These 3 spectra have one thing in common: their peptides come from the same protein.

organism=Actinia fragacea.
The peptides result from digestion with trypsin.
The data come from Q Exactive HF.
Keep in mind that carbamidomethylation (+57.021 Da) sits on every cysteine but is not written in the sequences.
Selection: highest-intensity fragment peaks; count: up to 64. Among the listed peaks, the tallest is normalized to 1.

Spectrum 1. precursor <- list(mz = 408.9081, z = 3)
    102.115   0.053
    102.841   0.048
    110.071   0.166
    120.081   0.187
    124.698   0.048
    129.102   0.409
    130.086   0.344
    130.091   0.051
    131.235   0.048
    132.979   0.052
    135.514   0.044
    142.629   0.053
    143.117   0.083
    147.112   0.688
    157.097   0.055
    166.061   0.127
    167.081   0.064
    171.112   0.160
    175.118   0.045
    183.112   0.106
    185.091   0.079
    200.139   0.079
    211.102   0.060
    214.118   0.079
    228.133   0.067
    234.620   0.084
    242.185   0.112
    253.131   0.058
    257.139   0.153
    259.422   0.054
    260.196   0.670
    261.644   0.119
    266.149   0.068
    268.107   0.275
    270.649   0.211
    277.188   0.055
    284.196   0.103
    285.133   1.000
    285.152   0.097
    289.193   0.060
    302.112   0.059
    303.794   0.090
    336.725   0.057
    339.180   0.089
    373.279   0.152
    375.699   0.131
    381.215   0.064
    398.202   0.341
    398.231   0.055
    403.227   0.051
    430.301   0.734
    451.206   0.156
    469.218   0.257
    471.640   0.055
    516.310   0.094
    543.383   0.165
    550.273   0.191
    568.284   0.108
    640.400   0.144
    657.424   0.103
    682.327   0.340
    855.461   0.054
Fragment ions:
Imm-H: 110.071
Imm-F: 120.081
y(1)-H2O: 129.102
y(1)-NH3: 130.086
int. LG-CO: 143.117
y(1): 147.112
int. PS-CO: 157.097
int. PS-H2O: 167.081
int. LG: 171.112
int. PS: 185.091
int. NL-CO: 200.139
int. VN: 214.118
int. NL: 228.133
y(2)-H2O: 242.185
a(2): 257.139
y(2): 260.196
int. LGI: 284.196
b(2): 285.133
int. NLG: 285.152
y(3): 373.279
int. PSVN: 398.202
precursor-NH3+++: 403.227
y(4): 430.301
b(4)-H2O: 451.206
b(4): 469.218
y(5): 543.383
b(5)-H2O: 550.273
b(5): 568.284
y(6)-NH3: 640.400
y(6): 657.424
b(6): 682.327
Matches:
  FHPSVNLGILK (prob. 0.99)

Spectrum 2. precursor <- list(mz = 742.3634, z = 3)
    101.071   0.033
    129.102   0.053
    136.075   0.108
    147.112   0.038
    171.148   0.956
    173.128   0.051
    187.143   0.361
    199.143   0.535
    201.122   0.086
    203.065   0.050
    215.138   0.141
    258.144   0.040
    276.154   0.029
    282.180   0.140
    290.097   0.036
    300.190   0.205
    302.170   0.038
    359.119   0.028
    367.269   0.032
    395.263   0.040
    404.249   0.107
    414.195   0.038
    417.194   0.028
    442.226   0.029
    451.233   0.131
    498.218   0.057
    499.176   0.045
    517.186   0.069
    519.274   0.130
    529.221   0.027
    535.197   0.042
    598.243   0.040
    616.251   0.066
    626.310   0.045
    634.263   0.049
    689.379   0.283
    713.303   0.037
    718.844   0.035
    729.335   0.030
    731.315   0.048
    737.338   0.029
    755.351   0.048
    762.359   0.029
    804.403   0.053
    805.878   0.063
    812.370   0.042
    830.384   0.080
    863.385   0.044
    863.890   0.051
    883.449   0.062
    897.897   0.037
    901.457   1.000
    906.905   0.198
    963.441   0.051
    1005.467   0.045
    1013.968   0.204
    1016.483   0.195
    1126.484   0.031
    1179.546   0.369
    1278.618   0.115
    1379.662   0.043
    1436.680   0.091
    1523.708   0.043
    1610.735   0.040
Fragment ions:
y(1)-H2O: 129.102
Imm-Y: 136.075
y(1): 147.112
a(2): 171.148
int. VT-CO: 173.128
int. TL-CO: 187.143
b(2): 199.143
int. VT: 201.122
int. SD: 203.065
int. TL: 215.138
y(2)-H2O: 258.144
y(2): 276.154
b(3)-H2O: 282.180
int. SDS: 290.097
b(3): 300.190
int. TLS: 302.170
b(4)-H2O: 395.263
y(3): 404.249
int. TLSD: 417.194
y(8)-H2O++: 442.226
y(8)++: 451.233
int. PDGID: 498.218
y(4): 519.274
int. PDGIDK: 626.310
y(6): 689.379
y(13)++: 718.844
y(14)++: 762.359
y(7): 804.403
y(15)++: 805.878
y(16)++: 863.385
y(16)++ isotope: 863.890
y(8)-H2O: 883.449
y(17)-H2O++: 897.897
y(8): 901.457
y(17)++: 906.905
y(18)++: 963.441
y(19)++: 1013.968
y(9): 1016.483
y(10): 1179.546
y(11): 1278.618
y(12): 1379.662
y(13): 1436.680
y(14): 1523.708
y(15): 1610.735
Matches:
  VVTLSDSSGTVYDPDGIDKEK (prob. 0.99)

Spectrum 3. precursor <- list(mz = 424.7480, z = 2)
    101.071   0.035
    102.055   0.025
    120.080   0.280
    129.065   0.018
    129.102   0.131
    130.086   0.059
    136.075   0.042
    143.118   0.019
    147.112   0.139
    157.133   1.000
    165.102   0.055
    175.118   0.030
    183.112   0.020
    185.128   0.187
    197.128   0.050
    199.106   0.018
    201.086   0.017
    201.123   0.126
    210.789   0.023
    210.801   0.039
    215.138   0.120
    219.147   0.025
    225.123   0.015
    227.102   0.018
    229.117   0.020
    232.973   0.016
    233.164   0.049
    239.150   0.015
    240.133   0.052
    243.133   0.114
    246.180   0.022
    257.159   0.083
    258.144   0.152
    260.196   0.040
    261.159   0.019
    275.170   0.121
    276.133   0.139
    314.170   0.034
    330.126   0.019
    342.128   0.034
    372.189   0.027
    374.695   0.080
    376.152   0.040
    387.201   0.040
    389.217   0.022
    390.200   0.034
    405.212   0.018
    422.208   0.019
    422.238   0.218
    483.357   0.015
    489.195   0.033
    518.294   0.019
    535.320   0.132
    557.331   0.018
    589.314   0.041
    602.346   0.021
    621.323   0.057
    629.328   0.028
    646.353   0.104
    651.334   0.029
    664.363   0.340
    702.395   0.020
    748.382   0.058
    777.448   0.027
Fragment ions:
Imm-Q: 101.071
Imm-E: 102.055
Imm-F: 120.080
y(1)-H2O: 129.102
y(1)-NH3: 130.086
y(1): 147.112
a(2): 157.133
b(2): 185.128
int. IE-CO: 215.138
int. IE-H2O: 225.123
int. IF-CO: 233.164
int. IE: 243.133
y(2)-H2O: 257.159
y(2)-NH3: 258.144
int. IF: 261.159
y(2): 275.170
int. FQ: 276.133
b(3): 314.170
int. EIF-H2O: 372.189
int. IFQ: 389.217
int. EIF: 390.200
y(3)-NH3: 405.212
y(3): 422.238
y(4)-NH3: 518.294
y(4): 535.320
y(5)-H2O: 646.353
y(5): 664.363
y(6): 777.448
Matches:
  AIEIFQK (prob. 0.99)

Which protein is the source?
Glutamate dehydrogenase (LOC116301251, A0A6P8IH17, Actinia tenebrosa).

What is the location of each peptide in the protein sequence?
FHPSVNLGILK (138-148), VVTLSDSSGTVYDPDGIDKEK (299-319), AIEIFQK (396-402).

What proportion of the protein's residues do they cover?
Sequence coverage is 8% (39 of 490 residues).